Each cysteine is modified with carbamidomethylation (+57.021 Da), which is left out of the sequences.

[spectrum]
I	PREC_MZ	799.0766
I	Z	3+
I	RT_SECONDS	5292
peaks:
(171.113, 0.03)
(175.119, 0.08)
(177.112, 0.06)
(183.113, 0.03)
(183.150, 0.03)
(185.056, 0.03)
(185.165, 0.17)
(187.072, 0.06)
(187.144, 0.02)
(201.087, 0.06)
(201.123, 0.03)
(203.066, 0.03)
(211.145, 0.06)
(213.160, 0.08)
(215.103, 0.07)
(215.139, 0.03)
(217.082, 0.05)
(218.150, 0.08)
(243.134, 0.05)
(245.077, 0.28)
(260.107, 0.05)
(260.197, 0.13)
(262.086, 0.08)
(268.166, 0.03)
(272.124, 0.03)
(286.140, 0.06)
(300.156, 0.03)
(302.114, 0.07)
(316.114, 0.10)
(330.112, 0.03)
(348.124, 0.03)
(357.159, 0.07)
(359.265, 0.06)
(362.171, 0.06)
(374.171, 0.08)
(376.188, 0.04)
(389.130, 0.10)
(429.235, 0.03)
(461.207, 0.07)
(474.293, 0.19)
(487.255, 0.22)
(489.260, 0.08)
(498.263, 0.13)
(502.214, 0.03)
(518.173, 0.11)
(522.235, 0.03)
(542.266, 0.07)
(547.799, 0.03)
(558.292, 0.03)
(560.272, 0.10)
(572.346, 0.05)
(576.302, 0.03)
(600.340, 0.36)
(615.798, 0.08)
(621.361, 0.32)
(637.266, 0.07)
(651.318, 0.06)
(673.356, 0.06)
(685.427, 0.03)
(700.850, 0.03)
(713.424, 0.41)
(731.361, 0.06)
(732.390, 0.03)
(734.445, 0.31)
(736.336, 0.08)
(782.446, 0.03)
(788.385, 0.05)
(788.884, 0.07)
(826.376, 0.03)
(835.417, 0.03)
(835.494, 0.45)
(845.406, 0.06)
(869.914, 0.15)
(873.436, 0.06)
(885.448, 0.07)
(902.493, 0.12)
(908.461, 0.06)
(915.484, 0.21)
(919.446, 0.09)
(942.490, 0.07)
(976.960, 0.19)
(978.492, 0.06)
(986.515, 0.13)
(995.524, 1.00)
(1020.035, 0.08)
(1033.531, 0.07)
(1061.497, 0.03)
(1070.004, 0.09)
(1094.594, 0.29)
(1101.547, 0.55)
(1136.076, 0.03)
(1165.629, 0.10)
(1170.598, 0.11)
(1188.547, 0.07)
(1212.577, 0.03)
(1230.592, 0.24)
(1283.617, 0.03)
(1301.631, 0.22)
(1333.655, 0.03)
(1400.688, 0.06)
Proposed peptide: LPFELISDADEAVCTLFDVIK (95%)
Modified residues: only the fixed ones
Theoretical neutral mass: 2394.2029 Da
Intensity explained: 72%
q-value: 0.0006
Organism: Cupriavidus necator
Fragment annotation: AV internal 171.113, IS-18 internal 183.113, a2 183.150, SD-18 internal 185.056, VI-28 internal 185.165, DA internal 187.072, TL-28 internal 187.144, EA internal 201.087, IS internal 201.123, SD internal 203.066, b2 211.145, VI internal 213.160, DV internal 215.103, TL internal 215.139, DE-28 internal 217.082, EL internal 243.134, DE internal 245.077, VC internal 260.107, y2 260.197, CT internal 262.086, EAV internal 300.156, ADE internal 316.114, y3 359.265, FDV internal 362.171, PFE internal 374.171, LFD internal 376.188, SDAD internal 389.130, LISD internal 429.235, y4 474.293, b4 487.255, y8-18(2+) 489.260, y8(2+) 498.263, CTLF internal 522.235, y9(2+) 547.799, a5 572.346, b5 600.340, y5 621.361, a6 685.427, b6 713.424, y6 734.445, b7-18 782.446, y7 835.494, b8 915.484, y8-17 978.492, b9 986.515, y8 995.524, y9 1094.594, b10 1101.547, y10 1165.629, b11-18 1212.577, b11 1230.592, b12-18 1283.617, b12 1301.631, b13 1400.688

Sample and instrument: The sample analysed here came from Cupriavidus necator H16. Bead-beating lysis in urea/TEAB, DTT reduction, chloroacetamide alkylation, Lys-C and trypsin digestion, SPE cleanup; nanoLC C18 (50 cm) 90 min gradient on Q Exactive HF, data-dependent top-8 acquisition, label-free. Proteins were proteolysed with trypsin. Spectra were acquired by HCD fragmentation; the instrument was Q Exactive HF.